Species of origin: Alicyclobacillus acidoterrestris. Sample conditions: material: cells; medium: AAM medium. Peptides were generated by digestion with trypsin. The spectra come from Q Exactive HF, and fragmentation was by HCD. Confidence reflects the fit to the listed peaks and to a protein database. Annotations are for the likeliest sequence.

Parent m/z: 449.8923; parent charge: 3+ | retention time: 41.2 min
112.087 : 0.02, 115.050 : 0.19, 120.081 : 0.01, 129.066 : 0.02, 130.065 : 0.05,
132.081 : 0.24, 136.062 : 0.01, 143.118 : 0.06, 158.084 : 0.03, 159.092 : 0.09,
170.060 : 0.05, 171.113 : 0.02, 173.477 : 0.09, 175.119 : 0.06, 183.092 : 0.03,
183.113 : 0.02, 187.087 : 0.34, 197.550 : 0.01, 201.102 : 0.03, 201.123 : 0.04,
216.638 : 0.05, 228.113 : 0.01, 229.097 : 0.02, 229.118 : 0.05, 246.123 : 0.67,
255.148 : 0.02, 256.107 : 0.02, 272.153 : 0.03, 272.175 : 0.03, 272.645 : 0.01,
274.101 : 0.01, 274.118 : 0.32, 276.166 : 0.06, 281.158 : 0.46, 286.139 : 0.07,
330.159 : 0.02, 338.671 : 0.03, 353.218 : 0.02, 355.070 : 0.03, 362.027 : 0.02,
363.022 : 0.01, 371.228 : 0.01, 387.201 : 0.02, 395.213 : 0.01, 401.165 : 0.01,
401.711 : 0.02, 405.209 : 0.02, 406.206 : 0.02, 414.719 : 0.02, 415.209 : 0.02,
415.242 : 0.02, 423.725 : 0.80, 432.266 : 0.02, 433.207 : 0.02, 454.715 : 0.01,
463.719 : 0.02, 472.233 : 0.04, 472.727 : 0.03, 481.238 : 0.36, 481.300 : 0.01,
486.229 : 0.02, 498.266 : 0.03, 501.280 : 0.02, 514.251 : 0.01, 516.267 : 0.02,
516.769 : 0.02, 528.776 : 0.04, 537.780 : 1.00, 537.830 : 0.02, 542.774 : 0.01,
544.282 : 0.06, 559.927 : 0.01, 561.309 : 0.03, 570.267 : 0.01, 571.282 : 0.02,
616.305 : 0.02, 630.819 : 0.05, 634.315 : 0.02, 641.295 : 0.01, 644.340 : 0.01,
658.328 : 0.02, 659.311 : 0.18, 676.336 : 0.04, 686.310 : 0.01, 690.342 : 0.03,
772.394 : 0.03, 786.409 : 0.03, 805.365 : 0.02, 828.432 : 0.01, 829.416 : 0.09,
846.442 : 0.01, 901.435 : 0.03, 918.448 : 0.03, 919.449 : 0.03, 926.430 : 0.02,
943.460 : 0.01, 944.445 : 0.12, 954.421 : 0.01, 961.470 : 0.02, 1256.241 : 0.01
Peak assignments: y1 at 175.119, y2 at 276.166, y3 at 432.266, y3(2+) at 216.638, y4 at 561.309, y4(2+) at 281.158, y5 at 676.336, y5(2+) at 338.671, y6(2+) at 395.213, y7 at 846.442, y7(2+) at 423.725, y8 at 961.470, y8(2+) at 481.238, y9(2+) at 537.780, y10(2+) at 630.819, b2 at 274.118, b3 at 387.201, y3-NH3 at 415.242, y4-NH3 at 544.282, y4-H2O(2+) at 272.153, y4-NH3(2+) at 272.645, y5-H2O at 658.328, y5-NH3 at 659.311, y5-NH3(2+) at 330.159, y6-NH3 at 772.394, y7-H2O at 828.432, y7-NH3 at 829.416, y7-H2O(2+) at 414.719, y7-NH3(2+) at 415.209, y8-H2O at 943.460, y8-NH3 at 944.445, y8-H2O(2+) at 472.233, y8-NH3(2+) at 472.727, y9-H2O(2+) at 528.776, b2-H2O at 256.107, a2 at 246.123, int. GL-CO at 143.118, int. GL at 171.113, int. LD-CO at 201.123, int. LD at 229.118, int. LDG at 286.139, int. DGLD at 401.165, R-NH3 immonium at 112.087, W immonium at 159.092
Proposed peptide: SWLDGLDERTR, probability 0.99
Mods: none
Matched intensity: 73%
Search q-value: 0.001
Organism: Alicyclobacillus acidoterrestris
Residues whose order the peaks leave open: none